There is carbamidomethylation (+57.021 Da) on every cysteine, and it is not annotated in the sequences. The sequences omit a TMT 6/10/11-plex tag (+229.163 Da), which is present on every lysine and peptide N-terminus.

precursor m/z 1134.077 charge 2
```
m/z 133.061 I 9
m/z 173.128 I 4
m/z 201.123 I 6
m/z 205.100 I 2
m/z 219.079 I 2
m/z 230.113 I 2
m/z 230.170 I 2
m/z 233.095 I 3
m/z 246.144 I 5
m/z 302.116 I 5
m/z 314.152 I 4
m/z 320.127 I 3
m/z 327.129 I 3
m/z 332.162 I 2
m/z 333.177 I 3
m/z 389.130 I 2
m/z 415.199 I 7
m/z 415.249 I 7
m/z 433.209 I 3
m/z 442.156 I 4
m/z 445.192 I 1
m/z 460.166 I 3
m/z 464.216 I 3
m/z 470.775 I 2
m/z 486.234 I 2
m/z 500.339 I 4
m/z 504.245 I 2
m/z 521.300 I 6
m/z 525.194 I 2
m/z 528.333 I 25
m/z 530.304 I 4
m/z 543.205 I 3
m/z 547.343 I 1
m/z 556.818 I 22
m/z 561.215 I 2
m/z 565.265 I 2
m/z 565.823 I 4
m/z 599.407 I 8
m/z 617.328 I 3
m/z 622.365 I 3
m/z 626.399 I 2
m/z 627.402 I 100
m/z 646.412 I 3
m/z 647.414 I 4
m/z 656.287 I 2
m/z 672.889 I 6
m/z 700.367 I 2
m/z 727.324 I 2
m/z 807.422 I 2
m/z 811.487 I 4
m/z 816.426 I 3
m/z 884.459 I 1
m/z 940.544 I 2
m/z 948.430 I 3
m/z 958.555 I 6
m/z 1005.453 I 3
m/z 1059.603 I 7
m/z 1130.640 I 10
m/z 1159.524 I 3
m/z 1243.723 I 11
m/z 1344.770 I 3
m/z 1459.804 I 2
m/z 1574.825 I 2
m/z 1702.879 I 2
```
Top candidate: GQLVPSFTALTDDGATMSLN
Confidence in the match: 99%
Alternative assignments: none in contention
Mods: only the fixed ones; Theoretical neutral mass: 2266.1354 Da; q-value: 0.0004; Protein: Formate dehydrogenase-N subunit alpha (fdnG, A0ABX6NIA5); Organism: Oceanidesulfovibrio marinus; Neutral mass: 2266.139 Da; Specificity: one end was not made by the enzyme
Identified fragments:
133.061  y1 +N
246.144  y2 +L
333.177  y3 +S
464.216  y4 +M
565.265  y5 +T
415.249  b2 +GQ
528.333  b3 +L
627.402  b4 +V
811.487  b6 +PS
958.555  b7 +F
1059.603  b8 +T
1130.640  b9 +A
1243.723  b10 +L
1344.770  b11 +T
1459.804  b12 +D
1574.825  b13 +D
1702.879  b15 +GA
940.544  b7-18
500.339  a3
599.407  a4
173.128  int. SL-28
201.123  int. SL
205.100  int. TM-28
219.079  int. MS
230.113  int. GAT
233.095  int. TM
302.116  int. TMS-18
314.152  int. PSF-18
320.127  int. TMS
332.162  int. PSF
389.130  int. TDDG
433.209  int. PSFT
445.192  int. LTDD
504.245  int. PSFTA
617.328  int. PSFTAL
230.170  cleaved tag

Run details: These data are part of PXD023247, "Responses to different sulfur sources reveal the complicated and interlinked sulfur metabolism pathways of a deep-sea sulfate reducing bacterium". Origin (species): Oceanidesulfovibrio marinus. Sample details: run type: fraction series; strain: CS1; material: cells. The digest was prepared with trypsin. Mass spectrometer: Q Exactive Plus. Fragmentation method: HCD.